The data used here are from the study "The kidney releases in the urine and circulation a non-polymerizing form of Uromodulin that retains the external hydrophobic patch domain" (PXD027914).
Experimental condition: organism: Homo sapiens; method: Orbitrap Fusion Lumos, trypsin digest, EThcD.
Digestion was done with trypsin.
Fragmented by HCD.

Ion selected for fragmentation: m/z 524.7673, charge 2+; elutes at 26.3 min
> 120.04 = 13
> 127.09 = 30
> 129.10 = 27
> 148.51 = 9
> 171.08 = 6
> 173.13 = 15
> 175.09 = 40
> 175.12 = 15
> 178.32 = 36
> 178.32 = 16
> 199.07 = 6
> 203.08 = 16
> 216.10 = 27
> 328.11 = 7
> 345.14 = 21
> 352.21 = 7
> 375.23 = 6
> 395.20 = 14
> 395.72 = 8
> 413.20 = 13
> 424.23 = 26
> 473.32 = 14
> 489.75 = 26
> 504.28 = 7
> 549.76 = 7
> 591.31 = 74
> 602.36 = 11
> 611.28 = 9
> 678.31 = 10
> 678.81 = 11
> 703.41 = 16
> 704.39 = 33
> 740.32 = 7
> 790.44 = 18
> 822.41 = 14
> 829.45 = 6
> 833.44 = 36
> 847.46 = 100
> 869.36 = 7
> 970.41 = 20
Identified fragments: 175.12 y1 +R, 375.23 y3 +IS, 504.28 y4 +E, 591.31 y5 +S, 704.39 y6 +I, 833.44 y7 +E, 216.10 b2 +TN, 345.14 b3 +E, 199.07 b2-NH3, 328.11 b3-NH3
Ranking:
  TNEISEISR (prob. 90%)
  SQELSVTER (prob. 10%)
The evidence is split between these peptides.
Formula: C42H73N13O18; Mass error: +0.4 ppm; Bonds covered: 6 of 8; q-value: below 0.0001
Probable co-eluting peptide: VTQFKTEETDGYR (3+), giving 395.20 y3, 611.28 y5, 740.32 y6, 869.36 y7, 970.41 y8